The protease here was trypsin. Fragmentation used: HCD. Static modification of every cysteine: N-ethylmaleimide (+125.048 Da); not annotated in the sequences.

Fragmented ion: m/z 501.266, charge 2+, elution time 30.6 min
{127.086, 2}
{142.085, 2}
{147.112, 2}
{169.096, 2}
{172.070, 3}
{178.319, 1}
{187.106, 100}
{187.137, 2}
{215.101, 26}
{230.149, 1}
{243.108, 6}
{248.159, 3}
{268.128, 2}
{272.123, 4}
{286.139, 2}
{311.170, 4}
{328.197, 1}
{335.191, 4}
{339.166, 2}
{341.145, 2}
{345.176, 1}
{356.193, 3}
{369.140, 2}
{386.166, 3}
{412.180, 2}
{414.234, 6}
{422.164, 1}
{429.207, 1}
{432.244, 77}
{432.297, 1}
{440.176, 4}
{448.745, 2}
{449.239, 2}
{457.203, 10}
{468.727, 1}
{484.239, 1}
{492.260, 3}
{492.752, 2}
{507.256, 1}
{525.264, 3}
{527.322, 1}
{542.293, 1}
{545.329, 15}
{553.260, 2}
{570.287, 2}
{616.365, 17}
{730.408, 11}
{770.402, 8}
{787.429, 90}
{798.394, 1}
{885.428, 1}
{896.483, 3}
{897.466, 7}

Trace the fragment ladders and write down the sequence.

Converting the precursor at m/z 501.266 (2+) to neutral mass gives 1000.517 Da.

y ions read from the C-terminal end; the starting point is water plus a proton (19.018):
y1 147.112: +128.094 = K
y2 248.159: +101.047 = T
y3 335.191: +87.032 = S
y4 432.244: +97.053 = P
y5 545.329: +113.085 = L/I
y6 616.365: +71.036 = A
y7 730.408: +114.043 = N
y8 787.429: +57.021 = G
The gap from the last y ion to the whole peptide (MH+) is 214.10, which corresponds to possibly D + V (order not shown)

b series from the N-terminal end, starting value H+ (1.007):
b2 215.101: +214.094 = possibly D + V (order not shown)
b3 272.123: +57.022 = G
b4 386.166: +114.043 = N
b5 457.203: +71.037 = A
b6 570.287: +113.084 = L/I

From these steps alone: [214.094]GNALPSTK. L is written for L/I.

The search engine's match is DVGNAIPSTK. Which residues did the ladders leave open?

214.094 Da is DV, whose residues add up to 214.095.
Peptide mass: 1000.519 Da (calculated).

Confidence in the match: 0.99
Marked peaks: y1 147.11; y2 248.16; y3 335.19; y4 432.24; y5 545.33; y6 616.37; y7 730.41; y8 787.43; b2 215.10; b3 272.12; b4 386.17; b5 457.20; b6 570.29; y2-H2O 230.15; y4-H2O 414.23; y5-H2O 527.32; y8-NH3 770.40; b4-NH3 369.14; b5-NH3 440.18; b6-NH3 553.26; a2 187.11; a5 429.21; a6 542.29; p-H2O^2 492.26; p-NH3^2 492.75; GN internal 172.07; GNA internal 243.11; PST-H2O internal 268.13; PST internal 286.14; GNAI internal 356.19